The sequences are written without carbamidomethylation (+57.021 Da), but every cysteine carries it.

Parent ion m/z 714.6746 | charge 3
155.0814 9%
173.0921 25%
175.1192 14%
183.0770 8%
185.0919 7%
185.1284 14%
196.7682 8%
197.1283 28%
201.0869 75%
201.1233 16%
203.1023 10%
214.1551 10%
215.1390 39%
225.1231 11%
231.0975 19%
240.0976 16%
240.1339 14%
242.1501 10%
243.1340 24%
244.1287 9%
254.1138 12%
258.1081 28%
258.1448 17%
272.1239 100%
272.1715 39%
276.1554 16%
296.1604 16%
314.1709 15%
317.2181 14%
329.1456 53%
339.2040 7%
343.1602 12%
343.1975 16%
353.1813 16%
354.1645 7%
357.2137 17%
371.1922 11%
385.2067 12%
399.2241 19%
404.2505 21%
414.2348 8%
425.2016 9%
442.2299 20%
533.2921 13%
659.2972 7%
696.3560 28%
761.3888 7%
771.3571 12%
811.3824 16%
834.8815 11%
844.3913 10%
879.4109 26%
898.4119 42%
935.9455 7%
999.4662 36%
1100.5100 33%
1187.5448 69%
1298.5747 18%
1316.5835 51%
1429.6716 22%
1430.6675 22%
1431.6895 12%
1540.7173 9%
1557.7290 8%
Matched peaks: y2 +EK (276.1554), y3 +K (404.2505), y4 +E (533.2921), y5 +Y (696.3560), y6 +D (811.3824), y7 +S (898.4119), y8 +T (999.4662), y9 +T (1100.5100), y10 +S (1187.5448), y11 +E (1316.5835), y12 +L (1429.6716), y13 +Q (1557.7290), y15^2 +AE (879.4109), y16^2 +I (935.9455), b3 +AAE (272.1239), b4 +I (385.2067), y2-18 (258.1448), y11-18 (1298.5747), y14-18^2 (834.8815), b3-18 (254.1138), a3 (244.1287), a4 (357.2137), internal AE-28 (173.0921), internal AE-18 (183.0770), internal TT-18 (185.0919), internal IA (185.1284), internal AE (201.0869), internal TT (203.1023), internal QL-28 (214.1551), internal EI-28 (215.1390), internal EI-18 (225.1231), internal EQ-18 (240.0976), internal QL (242.1501), internal EI (243.1340), internal EQ (258.1081), internal AEI-18 (296.1604), internal AEI (314.1709), internal AEQ (329.1456), internal EQL-18 (353.1813), internal EQL (371.1922), internal IAEQ (442.2299), y12 iso1 (1430.6675)
Interpretation: AAEIAEQLESTTSDYEKEK (98%)
Modifications: none; Formula: C90H144N22O38; Calculated monoisotopic mass: 2141.0012 Da; Intensity explained: 78%; Cleavages seen: 14 of 18; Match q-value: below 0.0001; Protein match: 60 kDa heat shock protein, mitochondrial (hspd1, A0A8P4KN40); Taxon: Dicentrarchus labrax; Neutral mass: 2141.002 Da; Residues the ladder does not order: A1-E3, A5-E6, E18-K19

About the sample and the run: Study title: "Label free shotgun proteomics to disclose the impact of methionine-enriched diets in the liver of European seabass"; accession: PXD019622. Organism(s): Dicentrarchus labrax. Sample details: material: liver; time: 85 days of feeding. Enzyme used for proteolysis: trypsin. Measured on Q Exactive.